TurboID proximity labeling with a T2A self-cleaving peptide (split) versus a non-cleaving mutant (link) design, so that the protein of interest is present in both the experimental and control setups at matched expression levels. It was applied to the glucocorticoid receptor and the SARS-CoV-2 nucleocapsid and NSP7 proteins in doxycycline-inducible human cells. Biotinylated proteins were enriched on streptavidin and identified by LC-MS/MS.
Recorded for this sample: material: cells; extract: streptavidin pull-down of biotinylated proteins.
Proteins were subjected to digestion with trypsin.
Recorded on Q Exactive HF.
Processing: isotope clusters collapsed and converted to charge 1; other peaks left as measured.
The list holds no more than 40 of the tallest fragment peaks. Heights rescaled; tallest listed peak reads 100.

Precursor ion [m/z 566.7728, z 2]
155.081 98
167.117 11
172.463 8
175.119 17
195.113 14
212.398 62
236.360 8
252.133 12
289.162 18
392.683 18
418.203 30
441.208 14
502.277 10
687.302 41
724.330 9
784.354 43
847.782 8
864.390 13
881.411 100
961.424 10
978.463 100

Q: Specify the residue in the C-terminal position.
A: The residue is arginine (R).

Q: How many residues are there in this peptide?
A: 11 residues.

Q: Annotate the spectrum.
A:
* 175.119 = y1
* 289.162 = y2
* 418.203 = y3
* 687.302 = y6
* 784.354 = y7
* 392.683 = y7^2+
* 881.411 = y8
* 441.208 = y8^2+
* 978.463 = y9
* 155.081 = b2
* 252.133 = b3
* 864.390 = y8-NH3
* 167.117 = int(PP-CO)
* 195.113 = int(PP)

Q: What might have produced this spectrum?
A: GPPPPPGDENR
Certainty: 99%

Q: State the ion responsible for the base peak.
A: The annotation at m/z 978.463 is y9, which stands for the last 9 residues (PPPPGDENR), charge 1+.

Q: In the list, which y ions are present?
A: y1, y2, y3, y6, y7, y8 and y9.

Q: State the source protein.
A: Splicing factor 3B subunit 2 (SF3B2, Q13435), residues 248 to 258.

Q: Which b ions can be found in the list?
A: b2 and b3.